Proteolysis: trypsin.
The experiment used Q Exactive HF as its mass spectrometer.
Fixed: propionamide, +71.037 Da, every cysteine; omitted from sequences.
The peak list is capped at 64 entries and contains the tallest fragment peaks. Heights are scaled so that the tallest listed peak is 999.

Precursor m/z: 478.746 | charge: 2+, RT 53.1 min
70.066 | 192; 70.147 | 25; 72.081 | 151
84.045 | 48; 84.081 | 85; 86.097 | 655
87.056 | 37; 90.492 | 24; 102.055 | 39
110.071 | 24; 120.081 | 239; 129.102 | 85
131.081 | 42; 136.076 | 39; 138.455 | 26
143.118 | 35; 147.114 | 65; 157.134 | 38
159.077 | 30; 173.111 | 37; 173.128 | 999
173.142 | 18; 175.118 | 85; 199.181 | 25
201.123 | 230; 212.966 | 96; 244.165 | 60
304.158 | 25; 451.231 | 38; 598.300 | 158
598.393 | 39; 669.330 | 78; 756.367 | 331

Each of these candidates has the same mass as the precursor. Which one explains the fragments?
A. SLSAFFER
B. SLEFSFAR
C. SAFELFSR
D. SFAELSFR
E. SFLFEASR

SLSAFFER, option A. The number of matched b and y ions is 7 for A, 3 for B, 2 for C, 1 for D and 1 for E.

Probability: 99%
Marked peaks:
- y1, 175.118
- y2, 304.158
- y3, 451.231
- y4, 598.300
- y5, 669.330
- y6, 756.367
- b2, 201.123
- a2, 173.128
- int. SA-28, 131.081
- int. SA, 159.077
- imm(E-18), 84.045
- imm(L/I), 86.097
- imm(E), 102.055
- imm(F), 120.081